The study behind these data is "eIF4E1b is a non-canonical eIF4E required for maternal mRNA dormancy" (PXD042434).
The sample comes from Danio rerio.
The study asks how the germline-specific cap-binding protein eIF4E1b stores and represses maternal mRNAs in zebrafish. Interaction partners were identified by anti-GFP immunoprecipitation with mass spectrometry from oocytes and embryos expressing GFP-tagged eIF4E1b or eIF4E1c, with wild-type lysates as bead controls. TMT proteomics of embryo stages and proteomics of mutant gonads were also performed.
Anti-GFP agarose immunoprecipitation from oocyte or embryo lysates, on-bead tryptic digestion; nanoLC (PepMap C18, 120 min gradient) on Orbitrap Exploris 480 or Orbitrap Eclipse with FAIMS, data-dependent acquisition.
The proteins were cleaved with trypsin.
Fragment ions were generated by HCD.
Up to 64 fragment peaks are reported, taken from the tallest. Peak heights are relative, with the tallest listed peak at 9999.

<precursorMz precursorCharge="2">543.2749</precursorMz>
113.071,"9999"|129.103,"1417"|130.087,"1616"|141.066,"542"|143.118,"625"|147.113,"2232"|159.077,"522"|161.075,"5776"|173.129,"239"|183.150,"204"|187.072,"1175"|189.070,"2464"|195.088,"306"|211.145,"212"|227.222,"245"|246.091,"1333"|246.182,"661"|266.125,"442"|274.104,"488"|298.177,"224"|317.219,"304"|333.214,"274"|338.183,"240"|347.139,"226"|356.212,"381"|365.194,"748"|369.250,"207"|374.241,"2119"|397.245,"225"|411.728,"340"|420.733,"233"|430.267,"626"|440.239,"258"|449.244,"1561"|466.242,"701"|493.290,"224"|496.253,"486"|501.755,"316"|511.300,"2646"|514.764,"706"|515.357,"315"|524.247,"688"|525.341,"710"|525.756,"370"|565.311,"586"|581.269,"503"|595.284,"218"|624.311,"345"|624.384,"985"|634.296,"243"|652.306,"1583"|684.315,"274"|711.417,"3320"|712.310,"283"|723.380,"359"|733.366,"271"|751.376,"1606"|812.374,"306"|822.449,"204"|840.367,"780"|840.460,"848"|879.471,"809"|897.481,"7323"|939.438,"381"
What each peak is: 147.11 -> y1 +K | 246.18 -> y2 +V | 317.22 -> y3 +A | 374.24 -> y4 +G | 511.30 -> y5 +H | 624.38 -> y6 +L | 711.42 -> y7 +S | 356.21 -> y7^2 | 840.46 -> y8 +E | 420.73 -> y8^2 | 897.48 -> y9 +G | 449.24 -> y9^2 | 514.76 -> y10^2 +M | 189.07 -> b2 +GM | 246.09 -> b3 +G | 712.31 -> b7 | 840.37 -> b9 +GA | 939.44 -> b10 +V | 129.10 -> y1-18 | 130.09 -> y1-17 | 822.45 -> y8-18 | 411.73 -> y8-18^2 | 879.47 -> y9-18 | 440.24 -> y9-18^2 | 161.08 -> a2 | 684.32 -> a7 | 812.37 -> a9 | 159.08 -> internal-GE-28 | 187.07 -> internal-GE | 195.09 -> internal-HG | 266.13 -> internal-HGA | 274.10 -> internal-GES | 338.18 -> internal-SLH | 365.19 -> internal-HGAV
Candidate: GMGESLHGAVK, firm, 99%
Modifications: none; Elemental formula: C45H76N14O15S; Calculated mass: 1084.5335 Da; Matched intensity: 65%; Bond coverage: 10 of 10; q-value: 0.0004; From protein: Myosin-9a isoform X1 (myh9a, A0A8M2BD16); Location: 631-641; Specificity: one end was not made by the enzyme